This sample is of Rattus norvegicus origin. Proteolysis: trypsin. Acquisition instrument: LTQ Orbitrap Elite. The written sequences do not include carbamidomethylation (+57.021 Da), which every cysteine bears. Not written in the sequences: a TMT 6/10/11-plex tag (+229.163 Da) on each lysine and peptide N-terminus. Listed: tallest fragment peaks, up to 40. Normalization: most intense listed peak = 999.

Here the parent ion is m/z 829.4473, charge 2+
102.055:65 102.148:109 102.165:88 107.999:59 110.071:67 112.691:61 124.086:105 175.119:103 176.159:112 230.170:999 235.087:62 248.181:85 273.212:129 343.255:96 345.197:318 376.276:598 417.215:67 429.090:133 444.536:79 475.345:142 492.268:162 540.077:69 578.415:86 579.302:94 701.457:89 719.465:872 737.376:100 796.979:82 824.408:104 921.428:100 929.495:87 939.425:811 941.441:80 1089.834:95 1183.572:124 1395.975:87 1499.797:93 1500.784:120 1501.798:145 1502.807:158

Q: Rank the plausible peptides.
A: DFSGTSDPFVK [almost certain]

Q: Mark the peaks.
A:
230.170 whole tag
719.465 y(4)
939.425 b(7)
376.276 y(1)
345.197 b(1)
492.268 b(2)
475.345 y(2)
824.408 b(6)
737.376 b(5)
921.428 b(7)-H2O
579.302 b(3)
701.457 y(4)-H2O